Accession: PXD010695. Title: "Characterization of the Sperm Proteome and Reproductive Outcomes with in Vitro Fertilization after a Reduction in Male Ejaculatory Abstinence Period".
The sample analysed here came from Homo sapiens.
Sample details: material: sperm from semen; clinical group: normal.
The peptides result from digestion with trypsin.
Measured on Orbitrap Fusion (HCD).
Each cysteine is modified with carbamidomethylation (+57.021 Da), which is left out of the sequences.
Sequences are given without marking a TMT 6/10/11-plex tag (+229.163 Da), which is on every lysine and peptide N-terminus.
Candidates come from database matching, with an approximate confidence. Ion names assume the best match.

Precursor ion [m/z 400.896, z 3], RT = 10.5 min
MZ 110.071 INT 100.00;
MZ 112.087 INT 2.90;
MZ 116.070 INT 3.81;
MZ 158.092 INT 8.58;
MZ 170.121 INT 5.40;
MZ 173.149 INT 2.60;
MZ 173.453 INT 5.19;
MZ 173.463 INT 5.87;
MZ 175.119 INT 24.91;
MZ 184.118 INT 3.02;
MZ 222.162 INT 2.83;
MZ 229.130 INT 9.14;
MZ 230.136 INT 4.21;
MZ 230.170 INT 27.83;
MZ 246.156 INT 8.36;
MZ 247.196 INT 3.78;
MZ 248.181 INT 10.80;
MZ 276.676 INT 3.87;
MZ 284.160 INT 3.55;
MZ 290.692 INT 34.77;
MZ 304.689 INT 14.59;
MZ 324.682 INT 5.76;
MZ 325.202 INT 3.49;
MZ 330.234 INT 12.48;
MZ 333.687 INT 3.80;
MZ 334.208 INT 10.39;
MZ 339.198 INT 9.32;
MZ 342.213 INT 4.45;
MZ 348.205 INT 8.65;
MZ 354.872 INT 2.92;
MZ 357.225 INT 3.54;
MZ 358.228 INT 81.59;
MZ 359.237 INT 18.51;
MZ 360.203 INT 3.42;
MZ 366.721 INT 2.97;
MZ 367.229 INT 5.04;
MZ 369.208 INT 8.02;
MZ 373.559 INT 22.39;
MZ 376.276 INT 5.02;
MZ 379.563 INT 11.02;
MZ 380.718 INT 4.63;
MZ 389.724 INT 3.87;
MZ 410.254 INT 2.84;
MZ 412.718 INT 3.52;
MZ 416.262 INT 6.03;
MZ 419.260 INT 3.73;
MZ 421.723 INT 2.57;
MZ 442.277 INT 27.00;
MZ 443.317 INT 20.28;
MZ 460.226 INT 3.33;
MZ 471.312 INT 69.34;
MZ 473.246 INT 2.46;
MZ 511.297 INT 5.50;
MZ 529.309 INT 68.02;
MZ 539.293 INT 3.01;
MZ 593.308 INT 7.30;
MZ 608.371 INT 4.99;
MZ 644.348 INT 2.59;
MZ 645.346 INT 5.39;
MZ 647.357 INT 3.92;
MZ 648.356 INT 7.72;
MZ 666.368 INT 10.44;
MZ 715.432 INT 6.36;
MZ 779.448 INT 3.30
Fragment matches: y1 +R at 175.12, y2 +A at 246.16, y3 +I at 359.24, y5 +SM[Oxidation] at 593.31, b1 +Q at 358.23, b2 +I at 471.31, b3 +H at 608.37, b3^2 at 304.69, b4^2 +S at 348.21, b5^2 +M[Oxidation] at 421.72, y1-17 at 158.09, y2-17 at 229.13, y3-17 at 342.21, y4-64 at 442.28, y5-64 at 529.31, y6-64 at 666.37, y7-64 at 779.45, b4-18^2 at 339.20, b5-18^2 at 412.72, a1 at 330.23, a2 at 443.32, precursor-64^3 at 379.56, immonium H at 110.07, immonium R-17 at 112.09, cleaved tag at 230.17
Proposed peptide: QIHSM[Oxidation]IAR
Certainty: 0.99
Modifications: oxidation on M5; Calculated monoisotopic mass: 1199.6648 Da; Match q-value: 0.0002; Stretches of unproven order: none